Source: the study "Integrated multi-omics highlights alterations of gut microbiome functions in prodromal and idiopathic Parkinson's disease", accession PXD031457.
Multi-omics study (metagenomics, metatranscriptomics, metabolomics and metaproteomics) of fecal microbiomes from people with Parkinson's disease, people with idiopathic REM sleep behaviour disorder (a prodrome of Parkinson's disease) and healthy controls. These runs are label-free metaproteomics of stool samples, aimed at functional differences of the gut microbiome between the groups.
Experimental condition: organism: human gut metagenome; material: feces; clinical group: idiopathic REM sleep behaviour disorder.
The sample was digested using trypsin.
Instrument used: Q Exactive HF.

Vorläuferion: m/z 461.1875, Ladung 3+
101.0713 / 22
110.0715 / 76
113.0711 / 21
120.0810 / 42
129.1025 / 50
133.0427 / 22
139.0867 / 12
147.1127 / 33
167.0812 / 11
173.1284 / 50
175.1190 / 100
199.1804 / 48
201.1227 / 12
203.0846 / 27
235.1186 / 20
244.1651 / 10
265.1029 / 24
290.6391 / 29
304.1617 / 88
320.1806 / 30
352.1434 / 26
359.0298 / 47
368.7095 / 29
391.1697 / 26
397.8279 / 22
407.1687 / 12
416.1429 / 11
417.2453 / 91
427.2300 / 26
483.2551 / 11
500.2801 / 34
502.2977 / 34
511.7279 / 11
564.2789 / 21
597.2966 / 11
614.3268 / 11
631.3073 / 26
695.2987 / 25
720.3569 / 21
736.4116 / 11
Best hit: M(+15.99)MHC(+57.02)QNM(+15.99)LER
Estimated confidence: 50%
Also possible: MM(+15.99)HC(+57.02)QNM(+15.99)LER (confidence 45%)
Precursor neutral mass: 1380.541 Da
Fragment matches under the best match: 101.0713 imm(Q), 110.0715 imm(H), 133.0427 imm(C(cam)), 175.1190 y1, 304.1617 y2, 352.1434 b3-CH4SO, 416.1429 b3, 417.2453 y3, 500.2801 y4-CH4SO, 564.2789 y4, 614.3268 y5-CH4SO